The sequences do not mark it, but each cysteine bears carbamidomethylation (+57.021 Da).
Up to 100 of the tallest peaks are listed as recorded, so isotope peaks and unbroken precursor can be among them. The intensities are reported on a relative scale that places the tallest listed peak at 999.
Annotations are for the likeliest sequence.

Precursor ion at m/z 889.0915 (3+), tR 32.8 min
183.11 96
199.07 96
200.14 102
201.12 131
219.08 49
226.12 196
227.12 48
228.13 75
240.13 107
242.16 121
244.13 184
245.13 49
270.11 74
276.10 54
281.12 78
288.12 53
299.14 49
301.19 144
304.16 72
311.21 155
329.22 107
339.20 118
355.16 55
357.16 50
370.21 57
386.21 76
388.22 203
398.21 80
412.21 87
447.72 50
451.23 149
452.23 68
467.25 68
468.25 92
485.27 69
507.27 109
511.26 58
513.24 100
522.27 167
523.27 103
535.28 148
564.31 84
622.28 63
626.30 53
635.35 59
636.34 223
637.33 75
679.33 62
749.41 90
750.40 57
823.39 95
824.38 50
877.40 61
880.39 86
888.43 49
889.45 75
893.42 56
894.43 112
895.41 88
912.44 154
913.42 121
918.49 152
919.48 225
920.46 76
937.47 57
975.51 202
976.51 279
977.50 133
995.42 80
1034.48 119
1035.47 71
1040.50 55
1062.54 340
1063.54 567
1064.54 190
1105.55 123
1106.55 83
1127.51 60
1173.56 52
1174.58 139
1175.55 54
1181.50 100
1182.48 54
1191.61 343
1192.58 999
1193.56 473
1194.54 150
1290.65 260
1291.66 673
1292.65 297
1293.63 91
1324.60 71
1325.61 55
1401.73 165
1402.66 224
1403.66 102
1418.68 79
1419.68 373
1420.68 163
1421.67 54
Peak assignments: no ion series assigned
Candidates: unidentified

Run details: Sample origin: Mus musculus. Recorded for this sample: strain: C57BL/6J; material: retina; extract: global proteome (no glycan enrichment). Digestion of the proteins employed trypsin. Tandem mass spectra were obtained on LTQ Orbitrap Velos by means of HCD fragmentation.